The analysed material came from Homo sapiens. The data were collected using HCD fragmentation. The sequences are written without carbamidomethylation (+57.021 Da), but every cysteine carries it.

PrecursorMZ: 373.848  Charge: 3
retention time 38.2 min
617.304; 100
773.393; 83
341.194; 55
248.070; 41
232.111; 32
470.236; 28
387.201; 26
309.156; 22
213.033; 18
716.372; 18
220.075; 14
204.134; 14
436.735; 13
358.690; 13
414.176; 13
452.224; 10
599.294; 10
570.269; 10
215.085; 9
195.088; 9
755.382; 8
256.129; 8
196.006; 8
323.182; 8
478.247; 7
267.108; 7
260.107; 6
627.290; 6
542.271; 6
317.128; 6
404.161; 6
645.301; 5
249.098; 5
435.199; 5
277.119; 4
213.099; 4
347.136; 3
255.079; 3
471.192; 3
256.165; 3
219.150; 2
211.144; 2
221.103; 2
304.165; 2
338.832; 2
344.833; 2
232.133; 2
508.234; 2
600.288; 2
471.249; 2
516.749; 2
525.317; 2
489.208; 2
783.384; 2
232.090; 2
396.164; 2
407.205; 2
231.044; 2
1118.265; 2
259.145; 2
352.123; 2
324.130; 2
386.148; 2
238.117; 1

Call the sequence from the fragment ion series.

The neutral mass is 1118.522 Da for the 3+ precursor at m/z 373.848.

From the C-terminus, the y series, with water plus one proton (19.018) as its origin:
y2 204.134: +185.116 = a gap (could be G + K, in either order)
y3 341.194: +137.060 = H
y4 470.236: +129.042 = maybe E
y5 617.304: +147.068 = F
y6 716.372: +99.068 = V
y7 773.393: +57.021 = G
From the final y ion to the whole peptide (MH+): 346.14 = a gap, not read here

b series (read from the N-terminus; start 1.007, a proton):
b2 248.070: +247.063 = a gap (could be C(+57.02) + S, in either order)
b3 347.136: +99.066 = V
b4 404.161: +57.025 = G

Sequence with mass gaps: [247.063]VGVF[129.042]H[185.116].

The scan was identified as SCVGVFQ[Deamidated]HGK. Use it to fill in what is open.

SC[Carbamidomethyl] accounts for the 247.063 gap (calc. 247.063).
Q[Deamidated] accounts for the 129.042 gap (calc. 129.043).
GK accounts for the 185.116 gap (calc. 185.116).
The peptide's calculated mass is 1118.518 Da.

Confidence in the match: very high
Fragment annotation: int(HG) = 195.088; y_2 = 204.134; a_2 = 220.075; int(CV-CO) = 232.111; b_2 = 248.070; int(VGV) = 256.165; int(CV) = 260.107; int(Q[Deamidated]H) = 267.108; int(FQ[Deamidated]) = 277.119; int(GVF) = 304.165; y_5++ = 309.156; int(CVG) = 317.128; y_3-H2O = 323.182; int(Q[Deamidated]HG) = 324.130; y_3 = 341.194; y_9+++ = 344.833; b_3 = 347.136; y_6++ = 358.690; b_4-H2O = 386.148; y_7++ = 387.201; b_4 = 404.161; int(FQ[Deamidated]H) = 414.176; y_8++ = 436.735; y_4-H2O = 452.224; y_4 = 470.236; y_9-NH3++ = 508.234; y_9++ = 516.749; y_5 = 617.304; y_6 = 716.372; y_7 = 773.393